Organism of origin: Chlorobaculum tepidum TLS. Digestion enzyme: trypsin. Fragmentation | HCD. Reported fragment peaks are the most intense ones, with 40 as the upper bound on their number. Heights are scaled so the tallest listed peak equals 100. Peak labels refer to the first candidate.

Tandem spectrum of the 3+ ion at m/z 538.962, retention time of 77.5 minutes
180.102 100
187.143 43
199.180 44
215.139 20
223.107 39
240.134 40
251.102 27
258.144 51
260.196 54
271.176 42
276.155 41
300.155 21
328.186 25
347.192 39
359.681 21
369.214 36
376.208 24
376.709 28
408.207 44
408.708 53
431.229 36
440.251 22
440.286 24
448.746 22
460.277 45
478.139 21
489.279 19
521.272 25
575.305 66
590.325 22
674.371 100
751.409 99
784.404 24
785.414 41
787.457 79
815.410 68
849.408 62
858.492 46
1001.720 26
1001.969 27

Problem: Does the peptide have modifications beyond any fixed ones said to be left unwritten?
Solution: No, none to report.

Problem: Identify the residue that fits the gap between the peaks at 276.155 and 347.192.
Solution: Between the peaks lies a gap of 71.037, matching alanine (A), for which the residue mass is 71.037.

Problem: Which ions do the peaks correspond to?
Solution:
ion	m/z
b2-H2O	240.134
b2	258.144
y2	276.155
int. DLA	300.155
int. LVD	328.186
y3	347.192
b3-NH3	369.214
y4	460.277
y5	575.305
y6	674.371
y7	787.457
y8	858.492

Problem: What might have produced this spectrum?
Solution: KEKDQQALVDLAEK
Est. probability: 99%
Alternatives: n/a

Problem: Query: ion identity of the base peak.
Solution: What appears at m/z 674.371 is y6, namely the last 6 residues (VDLAEK), charge 1+.

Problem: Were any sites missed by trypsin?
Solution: Cleavage did not occur after K1 and K3; the total is 2.

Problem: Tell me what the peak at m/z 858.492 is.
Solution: What appears at m/z 858.492 is y8, namely the last 8 residues (ALVDLAEK), charge 1+.

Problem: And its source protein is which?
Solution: Ribosome-binding ATPase YchF (ychF, Q8KFN7), residues 153 to 166.